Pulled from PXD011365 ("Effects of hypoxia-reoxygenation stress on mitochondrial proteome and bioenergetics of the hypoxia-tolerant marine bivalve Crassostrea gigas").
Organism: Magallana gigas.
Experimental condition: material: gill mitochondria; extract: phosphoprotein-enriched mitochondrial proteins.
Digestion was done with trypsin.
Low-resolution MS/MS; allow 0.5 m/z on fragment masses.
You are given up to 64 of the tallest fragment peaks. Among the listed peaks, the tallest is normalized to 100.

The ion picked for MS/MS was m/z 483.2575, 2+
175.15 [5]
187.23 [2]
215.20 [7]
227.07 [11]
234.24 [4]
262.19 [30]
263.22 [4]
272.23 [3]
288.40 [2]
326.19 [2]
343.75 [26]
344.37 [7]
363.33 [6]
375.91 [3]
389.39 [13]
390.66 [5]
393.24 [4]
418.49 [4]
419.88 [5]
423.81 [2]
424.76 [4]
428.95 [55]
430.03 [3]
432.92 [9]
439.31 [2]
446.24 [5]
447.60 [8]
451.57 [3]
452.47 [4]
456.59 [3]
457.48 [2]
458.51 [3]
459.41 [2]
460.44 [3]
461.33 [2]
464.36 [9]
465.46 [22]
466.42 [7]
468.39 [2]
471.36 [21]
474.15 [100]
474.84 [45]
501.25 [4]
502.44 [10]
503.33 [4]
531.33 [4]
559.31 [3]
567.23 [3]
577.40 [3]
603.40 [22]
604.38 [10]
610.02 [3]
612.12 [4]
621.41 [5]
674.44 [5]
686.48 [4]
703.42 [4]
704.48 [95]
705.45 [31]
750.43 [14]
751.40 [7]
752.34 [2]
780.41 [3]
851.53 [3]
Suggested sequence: TC[Carbamidomethyl]TTITLR
Match confidence: 0.75
Runners-up: TC[Carbamidomethyl]TTLTLR [0.25]
Marked peaks for the first candidate: 175.15 -> y1; 234.24 -> a2; 262.19 -> b2; 288.40 -> y2; 363.33 -> b3; 389.39 -> y3; 432.92 -> y7^2; 446.24 -> b4-H2O; 464.36 -> b4; 474.15 -> precursor-H2O^2; 502.44 -> y4; 503.33 -> y4 M+1; 559.31 -> b5-H2O; 577.40 -> b5; 603.40 -> y5; 604.38 -> y5 M+1; 686.48 -> y6-H2O; 704.48 -> y6; 705.45 -> y6 M+1